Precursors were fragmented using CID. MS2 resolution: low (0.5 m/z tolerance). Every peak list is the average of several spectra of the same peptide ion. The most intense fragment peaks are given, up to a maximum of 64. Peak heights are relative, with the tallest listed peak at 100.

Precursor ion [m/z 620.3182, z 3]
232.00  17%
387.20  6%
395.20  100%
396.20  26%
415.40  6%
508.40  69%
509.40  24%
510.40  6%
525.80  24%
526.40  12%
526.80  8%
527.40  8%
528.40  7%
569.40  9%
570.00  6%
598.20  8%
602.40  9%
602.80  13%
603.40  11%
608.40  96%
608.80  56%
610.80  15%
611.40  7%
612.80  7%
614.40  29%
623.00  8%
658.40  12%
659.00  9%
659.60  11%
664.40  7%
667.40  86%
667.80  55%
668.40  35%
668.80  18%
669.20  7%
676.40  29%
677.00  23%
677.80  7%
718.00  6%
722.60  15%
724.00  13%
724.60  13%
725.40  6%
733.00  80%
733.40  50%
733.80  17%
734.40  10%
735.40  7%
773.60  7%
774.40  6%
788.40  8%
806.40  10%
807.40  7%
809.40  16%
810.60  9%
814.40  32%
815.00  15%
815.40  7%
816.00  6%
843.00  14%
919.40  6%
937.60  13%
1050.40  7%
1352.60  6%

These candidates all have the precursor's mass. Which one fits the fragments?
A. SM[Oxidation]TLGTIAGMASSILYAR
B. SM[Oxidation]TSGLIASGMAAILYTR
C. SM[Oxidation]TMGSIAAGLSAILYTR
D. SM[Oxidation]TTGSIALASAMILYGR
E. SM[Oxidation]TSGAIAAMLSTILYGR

The answer is E.

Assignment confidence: 99%
Explained peaks:
  232.00 y2 +GR
  395.20 y3 +Y
  508.40 y4 +L
  722.60 y6 +TI
  809.40 y7 +S
  598.20 y11^2+
  664.40 b7
  806.40 b9 +AA
  937.60 b10 +M
  1050.40 b11 +L
  525.80 b11^2+
  569.40 b12^2+ +S
  676.40 b14^2+ +TI
  733.00 b15^2+ +L
  814.40 b16^2+ +Y
  843.00 b17^2+ +G
  603.40 y5-18
  788.40 b9-18
  919.40 b10-18
  610.80 b13-18^2+
  667.40 b14-18^2+
  724.00 b15-18^2+
  614.40 parent-18^3+
  396.20 y3 isotope
  509.40 y4 isotope
  810.60 y7 isotope